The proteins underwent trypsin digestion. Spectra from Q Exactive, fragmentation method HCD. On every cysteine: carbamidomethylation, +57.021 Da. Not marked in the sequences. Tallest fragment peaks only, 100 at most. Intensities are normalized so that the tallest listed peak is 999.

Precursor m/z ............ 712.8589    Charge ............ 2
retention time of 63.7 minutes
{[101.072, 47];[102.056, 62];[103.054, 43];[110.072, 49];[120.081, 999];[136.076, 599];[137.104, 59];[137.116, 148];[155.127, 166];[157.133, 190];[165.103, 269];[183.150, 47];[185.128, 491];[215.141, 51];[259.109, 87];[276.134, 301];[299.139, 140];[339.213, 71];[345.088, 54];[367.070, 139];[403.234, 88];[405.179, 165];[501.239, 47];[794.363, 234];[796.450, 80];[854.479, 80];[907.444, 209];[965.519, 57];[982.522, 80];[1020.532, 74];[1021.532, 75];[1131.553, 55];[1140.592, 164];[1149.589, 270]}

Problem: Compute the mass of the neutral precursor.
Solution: Subtract 1.00728 from the m/z and multiply the result by 2: 1423.703 Da.

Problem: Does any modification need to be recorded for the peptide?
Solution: Yes, it carries a heavy SILAC label on R11.

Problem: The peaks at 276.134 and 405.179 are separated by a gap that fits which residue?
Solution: Here the gap is 129.045, a match for glutamate (E) with its residue mass of 129.043.

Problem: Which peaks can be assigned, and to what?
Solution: 185.128 (y1); 403.234 (y3); 794.363 (y6); 1020.532 (y8); 1149.589 (y9); 276.134 (b2); 405.179 (b3); 907.444 (b7); 1131.553 (y9-H2O); 259.109 (b2-NH3); 501.239 (b4-NH3); 101.072 (imm. Q); 102.056 (imm. E); 120.081 (imm. F); 1021.532 (y8 isotope)

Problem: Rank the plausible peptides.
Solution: FQELIFEDFAR(+10) (prob. 99%)

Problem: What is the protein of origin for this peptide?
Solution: Protein Niban 2 (NIBAN2, Q96TA1, Homo sapiens), residues 519 to 529.

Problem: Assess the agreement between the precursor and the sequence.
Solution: Error in ppm: +1.5 (calculated m/z 712.8578).

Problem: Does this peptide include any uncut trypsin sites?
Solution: None were missed.

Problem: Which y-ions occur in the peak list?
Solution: y1, y3, y6, y8 and y9.